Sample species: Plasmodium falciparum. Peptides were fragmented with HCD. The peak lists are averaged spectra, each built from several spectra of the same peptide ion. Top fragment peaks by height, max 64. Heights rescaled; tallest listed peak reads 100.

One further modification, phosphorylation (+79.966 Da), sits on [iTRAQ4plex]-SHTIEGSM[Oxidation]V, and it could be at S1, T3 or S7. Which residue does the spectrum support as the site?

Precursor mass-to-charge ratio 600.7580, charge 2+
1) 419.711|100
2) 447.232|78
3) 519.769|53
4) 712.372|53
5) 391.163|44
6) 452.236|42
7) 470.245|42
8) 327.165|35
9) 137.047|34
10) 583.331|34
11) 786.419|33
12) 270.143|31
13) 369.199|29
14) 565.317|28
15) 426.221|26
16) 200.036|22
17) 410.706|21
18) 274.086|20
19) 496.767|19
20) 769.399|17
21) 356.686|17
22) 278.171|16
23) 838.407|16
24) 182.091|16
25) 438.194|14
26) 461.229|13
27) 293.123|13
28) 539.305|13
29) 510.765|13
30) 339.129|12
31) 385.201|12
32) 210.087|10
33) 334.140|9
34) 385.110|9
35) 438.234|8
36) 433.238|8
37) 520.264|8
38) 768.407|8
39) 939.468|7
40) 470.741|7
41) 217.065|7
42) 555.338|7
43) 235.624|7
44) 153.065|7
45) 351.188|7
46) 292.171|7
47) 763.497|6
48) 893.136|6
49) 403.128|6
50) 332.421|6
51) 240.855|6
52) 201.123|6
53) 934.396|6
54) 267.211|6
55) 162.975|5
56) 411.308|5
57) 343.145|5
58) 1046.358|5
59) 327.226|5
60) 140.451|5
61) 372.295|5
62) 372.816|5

S7 is the modified position, so the peptide reads [iTRAQ4plex]-SHTIEGS[Phospho]M[Oxidation]V. Evidence: b3 at 470.245, b4 at 583.331 and b5 at 712.372. Fits S7. Does not fit T3. Evidence: b3 at 470.245, b4 at 583.331 and b5 at 712.372. Fits S7. Does not fit S1.

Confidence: 0.99
Fragment ions: y2-CH4SO (201.123); b4++ (292.171); y3-H3PO4 (334.140); b2-H2O (351.188); b5++ (356.686); b2 (369.199); b6++ (385.201); y4-H3PO4 (391.163); b7-H3PO4++ (419.711); b3-H2O (452.236); b3 (470.245); a4 (555.338); b4-H2O (565.317); b4 (583.331); b5 (712.372); b6 (769.399); b7-H3PO4 (838.407)